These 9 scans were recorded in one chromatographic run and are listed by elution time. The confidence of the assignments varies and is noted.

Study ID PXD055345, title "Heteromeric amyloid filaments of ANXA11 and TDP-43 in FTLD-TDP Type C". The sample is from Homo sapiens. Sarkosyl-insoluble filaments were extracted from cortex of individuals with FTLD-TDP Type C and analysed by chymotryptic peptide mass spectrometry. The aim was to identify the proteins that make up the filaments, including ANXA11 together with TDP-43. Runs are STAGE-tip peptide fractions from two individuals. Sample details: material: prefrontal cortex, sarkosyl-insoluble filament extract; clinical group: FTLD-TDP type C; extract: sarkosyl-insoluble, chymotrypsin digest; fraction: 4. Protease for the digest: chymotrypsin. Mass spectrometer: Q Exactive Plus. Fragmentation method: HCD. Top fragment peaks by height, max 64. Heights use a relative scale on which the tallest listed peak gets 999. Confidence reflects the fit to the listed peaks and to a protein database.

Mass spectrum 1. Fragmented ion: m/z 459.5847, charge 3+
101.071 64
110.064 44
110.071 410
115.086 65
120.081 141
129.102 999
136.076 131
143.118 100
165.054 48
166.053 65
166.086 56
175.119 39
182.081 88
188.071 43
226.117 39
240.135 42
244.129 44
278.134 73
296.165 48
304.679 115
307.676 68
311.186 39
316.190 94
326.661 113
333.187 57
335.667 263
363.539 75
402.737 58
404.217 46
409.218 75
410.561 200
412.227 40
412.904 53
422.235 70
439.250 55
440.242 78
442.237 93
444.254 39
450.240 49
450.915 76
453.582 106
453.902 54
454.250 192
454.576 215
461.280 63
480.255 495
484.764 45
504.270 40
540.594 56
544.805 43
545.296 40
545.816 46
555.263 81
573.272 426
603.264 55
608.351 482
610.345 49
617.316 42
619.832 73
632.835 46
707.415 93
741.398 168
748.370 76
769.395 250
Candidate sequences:
- GASRGGSPVKASRF, 0.90
Explained peaks: 480.26 -> y4, 608.35 -> y5, 573.27 -> b7, 335.67 -> b8++, 769.40 -> b9, 741.40 -> a9, 120.08 -> imm. F, 304.68 -> y5++, 326.66 -> b8-H2O++, 453.58 -> p-H2O+++, 707.42 -> y6, 555.26 -> b7-H2O, 440.24 -> b10-H2O++, 409.22 -> y3, 278.13 -> b7-H2O++, 101.07 -> a2, 402.74 -> y7++, 166.09 -> y1, 296.17 -> y5-NH3++, 484.76 -> b11++

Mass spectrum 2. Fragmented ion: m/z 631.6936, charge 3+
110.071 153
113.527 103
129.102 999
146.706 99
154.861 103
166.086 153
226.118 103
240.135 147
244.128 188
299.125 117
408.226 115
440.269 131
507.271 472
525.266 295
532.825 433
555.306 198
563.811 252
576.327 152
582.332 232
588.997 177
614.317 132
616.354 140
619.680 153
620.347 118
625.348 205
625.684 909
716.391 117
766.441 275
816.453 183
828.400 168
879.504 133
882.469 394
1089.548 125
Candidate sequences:
- KDQQKAEGKIIKKSSGF isolated at M+1, 0.99
Explained peaks: 625.68 -> p-NH3+++, 507.27 -> b9++, 532.83 -> y10++, 525.27 -> y5, 766.44 -> y7, 563.81 -> b10++, 625.35 -> p-H2O+++, 555.31 -> b10-NH3++, 244.13 -> b2, 816.45 -> y15-NH3++, 166.09 -> y1, 440.27 -> y8++, 620.35 -> b11++, 226.12 -> b2-H2O

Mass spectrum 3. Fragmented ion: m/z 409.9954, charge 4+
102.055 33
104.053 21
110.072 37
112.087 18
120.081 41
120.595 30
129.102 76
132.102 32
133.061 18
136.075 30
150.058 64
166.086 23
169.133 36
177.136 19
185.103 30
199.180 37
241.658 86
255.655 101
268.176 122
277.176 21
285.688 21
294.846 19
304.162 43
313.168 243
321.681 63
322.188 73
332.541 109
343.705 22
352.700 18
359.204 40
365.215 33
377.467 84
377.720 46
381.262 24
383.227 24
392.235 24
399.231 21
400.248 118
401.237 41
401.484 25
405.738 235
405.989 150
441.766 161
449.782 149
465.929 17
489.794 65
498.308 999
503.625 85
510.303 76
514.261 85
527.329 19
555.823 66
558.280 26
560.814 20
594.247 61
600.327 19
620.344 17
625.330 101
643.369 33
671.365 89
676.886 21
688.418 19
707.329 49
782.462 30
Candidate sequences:
- KRLEDPVQRQRVL, 0.99
Explained peaks: 498.31 -> y8++, 313.17 -> b5-NH3++, 405.74 -> p-NH3++++, 405.99 -> p-NH3++++ isotope, 449.78 -> y7++, 268.18 -> b2-NH3, 400.25 -> y6++, 332.54 -> y8+++, 255.66 -> b4-NH3++, 625.33 -> b5-NH3, 503.63 -> y12+++, 514.26 -> RLED internal, 510.30 -> b4-NH3, 555.82 -> y9++, 489.79 -> y8-NH3++, 321.68 -> b5++, 102.06 -> imm. E, 132.10 -> y1, 782.46 -> y6-NH3, 381.26 -> b3-NH3, 399.23 -> RLE internal, 676.89 -> y11++, 527.33 -> b4, 112.09 -> imm. R-NH3, 620.34 -> y10++

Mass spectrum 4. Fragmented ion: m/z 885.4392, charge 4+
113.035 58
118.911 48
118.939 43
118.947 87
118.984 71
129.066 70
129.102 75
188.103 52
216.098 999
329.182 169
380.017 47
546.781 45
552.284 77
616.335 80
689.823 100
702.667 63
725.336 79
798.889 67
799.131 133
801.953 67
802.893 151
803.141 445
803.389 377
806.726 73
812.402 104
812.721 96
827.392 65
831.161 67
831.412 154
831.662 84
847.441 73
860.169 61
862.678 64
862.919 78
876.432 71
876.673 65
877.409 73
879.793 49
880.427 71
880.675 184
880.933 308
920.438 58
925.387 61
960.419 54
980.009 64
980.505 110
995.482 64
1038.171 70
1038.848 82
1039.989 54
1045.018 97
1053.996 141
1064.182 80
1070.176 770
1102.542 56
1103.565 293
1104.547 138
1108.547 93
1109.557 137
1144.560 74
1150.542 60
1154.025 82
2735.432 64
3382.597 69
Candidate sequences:
- TNLPQGSREHEEAENNEGGKKKPVQAPRMGTF isolated at M+2, 0.80
- TNLPQGSREHEEAENN[Deamidated]EGGKKKPVQAPRMGTF isolated at M+1, 0.05
The 1 Da shift has two readings: isotope or deamidation.
Explained peaks (top candidate): 216.10 -> b2, 1070.18 -> y29+++, 803.14 -> y29++++ isotope, 803.39 -> y29++++ 2nd isotope, 880.93 -> p-NH3++++ isotope, 1103.57 -> y10, 880.68 -> p-NH3++++, 329.18 -> b3, 831.41 -> y30++++ isotope, 802.89 -> y29++++, 980.51 -> y18++ isotope, 689.82 -> b12++, 831.66 -> y30++++ 2nd isotope, 616.34 -> y11++, 725.34 -> b13++, 552.28 -> y10++, 1144.56 -> y21++, 880.43 -> p-H2O++++, 831.16 -> y30++++, 980.01 -> y18++, 1102.54 -> b10-H2O, 188.10 -> a2

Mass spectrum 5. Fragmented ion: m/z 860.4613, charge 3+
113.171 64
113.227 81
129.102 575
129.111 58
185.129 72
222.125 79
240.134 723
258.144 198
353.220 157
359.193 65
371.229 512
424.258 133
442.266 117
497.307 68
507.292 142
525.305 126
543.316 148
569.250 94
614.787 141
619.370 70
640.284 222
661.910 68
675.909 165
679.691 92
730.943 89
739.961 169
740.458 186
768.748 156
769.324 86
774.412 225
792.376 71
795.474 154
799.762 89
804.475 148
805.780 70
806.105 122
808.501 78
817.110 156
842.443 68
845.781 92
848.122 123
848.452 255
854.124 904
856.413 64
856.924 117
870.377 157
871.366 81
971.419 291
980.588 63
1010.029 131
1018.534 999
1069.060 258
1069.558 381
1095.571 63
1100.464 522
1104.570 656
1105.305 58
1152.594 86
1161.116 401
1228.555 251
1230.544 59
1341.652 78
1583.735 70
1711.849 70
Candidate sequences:
- EKIATPKVKNQLKETTEAAC[Carbamidomethyl]RY isolated at M+1, 0.99
Explained peaks: 1018.53 -> y17++, 854.12 -> p-H2O+++, 240.13 -> b2-H2O, 1104.57 -> y19++, 1100.46 -> y9, 371.23 -> b3, 1161.12 -> y20++, 1069.56 -> y18++ isotope, 971.42 -> y8, 1069.06 -> y18++, 1228.56 -> y10, 774.41 -> y20+++, 640.28 -> y5, 258.14 -> b2, 740.46 -> b13++ isotope, 739.96 -> b13++, 675.91 -> b12++, 353.22 -> b3-H2O, 870.38 -> y7, 817.11 -> y21+++, 795.47 -> b14-H2O++, 543.32 -> b5, 804.48 -> b14++, 614.79 -> y10++, 424.26 -> b4-H2O, 1010.03 -> y17-NH3++, 525.31 -> b5-H2O, 442.27 -> b4, 569.25 -> y4, 730.94 -> b13-H2O++, 769.32 -> y6, 1152.59 -> y20-NH3++, 1341.65 -> y11, 185.13 -> IA internal, 792.38 -> y13++, 619.37 -> b11++, 1583.74 -> y13, 1711.85 -> y14, 359.19 -> KET internal, 856.41 -> y14++, 1095.57 -> y19-H2O++

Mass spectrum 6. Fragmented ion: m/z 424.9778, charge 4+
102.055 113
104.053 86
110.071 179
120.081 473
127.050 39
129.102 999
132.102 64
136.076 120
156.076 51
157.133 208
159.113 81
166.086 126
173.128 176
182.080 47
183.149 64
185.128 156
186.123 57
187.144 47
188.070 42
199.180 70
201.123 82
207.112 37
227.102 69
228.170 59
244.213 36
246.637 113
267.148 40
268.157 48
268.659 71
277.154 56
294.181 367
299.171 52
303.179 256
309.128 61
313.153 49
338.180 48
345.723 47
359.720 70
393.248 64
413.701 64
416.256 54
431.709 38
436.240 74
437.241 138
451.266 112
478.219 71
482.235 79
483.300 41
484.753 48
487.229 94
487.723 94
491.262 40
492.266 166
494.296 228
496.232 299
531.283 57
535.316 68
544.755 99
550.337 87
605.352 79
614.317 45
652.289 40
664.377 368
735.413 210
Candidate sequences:
- NGHKPPGSSEPITVKF isolated at M+2, 0.99
Explained peaks: 120.08 -> imm. F, 294.18 -> y2, 496.23 -> b10++, 494.30 -> y4, 110.07 -> imm. H, 166.09 -> y1, 102.06 -> imm. E, 544.76 -> b11++, 487.23 -> b10-H2O++, 487.72 -> b10-NH3++, 393.25 -> y3, 309.13 -> b3, 277.15 -> y2-NH3, 431.71 -> b9++

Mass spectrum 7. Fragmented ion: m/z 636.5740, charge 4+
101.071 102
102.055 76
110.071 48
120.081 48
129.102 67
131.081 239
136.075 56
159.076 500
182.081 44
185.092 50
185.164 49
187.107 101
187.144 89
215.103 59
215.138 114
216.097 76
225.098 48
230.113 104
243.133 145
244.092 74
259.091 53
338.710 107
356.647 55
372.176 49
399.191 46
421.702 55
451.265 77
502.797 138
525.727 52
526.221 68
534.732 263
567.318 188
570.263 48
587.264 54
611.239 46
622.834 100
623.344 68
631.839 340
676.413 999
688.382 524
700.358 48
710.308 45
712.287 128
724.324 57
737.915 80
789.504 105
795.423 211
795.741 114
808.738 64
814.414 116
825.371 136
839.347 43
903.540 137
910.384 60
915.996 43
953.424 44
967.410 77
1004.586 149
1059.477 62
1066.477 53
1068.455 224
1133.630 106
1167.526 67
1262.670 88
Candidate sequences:
- TGAESHELQDVLEETNIPKRLY isolated at M+1, 0.99
Explained peaks: 676.41 -> y5, 688.38 -> y11++, 159.08 -> b2, 631.84 -> y10++, 534.73 -> b10++, 131.08 -> a2, 1068.46 -> b10, 795.42 -> y13++, 567.32 -> y9++, 1004.59 -> y8, 243.13 -> EL internal, 502.80 -> y8++, 903.54 -> y7, 825.37 -> b8, 712.29 -> b7, 814.41 -> y21+++, 215.14 -> EL-CO internal, 338.71 -> y5++, 1133.63 -> y9, 789.50 -> y6, 230.11 -> b3, 101.07 -> imm. Q, 187.11 -> DV-CO internal, 622.83 -> y10-H2O++, 1262.67 -> y10, 737.92 -> y12++, 451.27 -> y3, 216.10 -> TN internal, 102.06 -> imm. E, 244.09 -> QD internal, 526.22 -> b10-NH3++, 1167.53 -> b11, 215.10 -> DV internal, 136.08 -> imm. Y, 356.65 -> b7++, 259.09 -> EE internal, 525.73 -> b10-H2O++, 372.18 -> LEE internal, 110.07 -> imm. H, 225.10 -> SH internal, 953.42 -> b9, 182.08 -> y1, 916.00 -> y15++

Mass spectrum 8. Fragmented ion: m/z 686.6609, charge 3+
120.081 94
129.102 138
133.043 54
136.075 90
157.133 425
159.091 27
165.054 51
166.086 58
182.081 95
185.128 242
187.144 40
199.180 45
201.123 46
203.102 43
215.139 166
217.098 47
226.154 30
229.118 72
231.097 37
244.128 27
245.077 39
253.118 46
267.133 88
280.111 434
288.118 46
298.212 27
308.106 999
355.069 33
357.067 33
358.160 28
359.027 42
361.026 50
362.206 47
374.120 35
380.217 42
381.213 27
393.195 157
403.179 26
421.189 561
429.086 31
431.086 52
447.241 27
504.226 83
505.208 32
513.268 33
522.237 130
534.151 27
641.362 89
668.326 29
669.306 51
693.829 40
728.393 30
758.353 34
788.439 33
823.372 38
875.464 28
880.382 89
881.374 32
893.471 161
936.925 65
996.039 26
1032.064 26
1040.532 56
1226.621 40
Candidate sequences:
- ALLDEEC[Carbamidomethyl]WFPKATDKSF isolated at M+1, 0.99
Explained peaks: 157.13 -> a2, 185.13 -> b2, 893.47 -> y8, 120.08 -> imm. F, 641.36 -> PKATDK internal, 880.38 -> y14++, 936.93 -> y15++, 166.09 -> y1, 1040.53 -> y9, 133.04 -> imm. C(cam), 253.12 -> y2, 288.12 -> ATD internal, 693.83 -> y11++, 1226.62 -> y10, 374.12 -> DEE internal, 758.35 -> y12++, 513.27 -> PKATD internal, 668.33 -> y6, 358.16 -> LDE internal, 875.46 -> y8-H2O, 447.24 -> y8++, 534.15 -> DEEC[Carbamidomethyl] internal, 298.21 -> b3, 381.21 -> y3, 159.09 -> imm. W

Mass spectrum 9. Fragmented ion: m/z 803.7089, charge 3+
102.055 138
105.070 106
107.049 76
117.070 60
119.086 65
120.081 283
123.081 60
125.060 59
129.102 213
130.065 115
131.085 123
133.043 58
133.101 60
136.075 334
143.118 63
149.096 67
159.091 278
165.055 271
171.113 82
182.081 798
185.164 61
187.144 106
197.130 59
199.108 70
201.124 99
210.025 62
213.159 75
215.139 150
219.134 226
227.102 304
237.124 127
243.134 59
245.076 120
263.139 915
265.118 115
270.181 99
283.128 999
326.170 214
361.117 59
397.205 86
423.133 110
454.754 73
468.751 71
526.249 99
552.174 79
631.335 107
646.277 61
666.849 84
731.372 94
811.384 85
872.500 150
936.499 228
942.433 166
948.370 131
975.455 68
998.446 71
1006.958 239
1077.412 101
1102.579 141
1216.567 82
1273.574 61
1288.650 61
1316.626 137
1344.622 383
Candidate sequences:
- KM[Oxidation]KGNFTLPEVAEC[Carbamidomethyl]FDEITY isolated at M+1, 0.90
Explained peaks: 283.13 -> y2, 182.08 -> y1, 136.08 -> imm. Y, 120.08 -> imm. F, 1006.96 -> b17++, 936.50 -> b8, 326.17 -> PEV internal, 942.43 -> b16++, 872.50 -> b8-CH4SO, 102.06 -> imm. E, 265.12 -> y2-H2O, 423.13 -> C[Carbamidomethyl]FD internal, 631.34 -> b11++, 526.25 -> PEVAE internal, 731.37 -> b13++, 397.21 -> PEVA internal, 811.38 -> b14++, 666.85 -> b12++, 552.17 -> EC[Carbamidomethyl]FD internal, 998.45 -> b17-NH3++, 468.75 -> b8++, 361.12 -> AEC[Carbamidomethyl] internal, 133.04 -> imm. C(cam)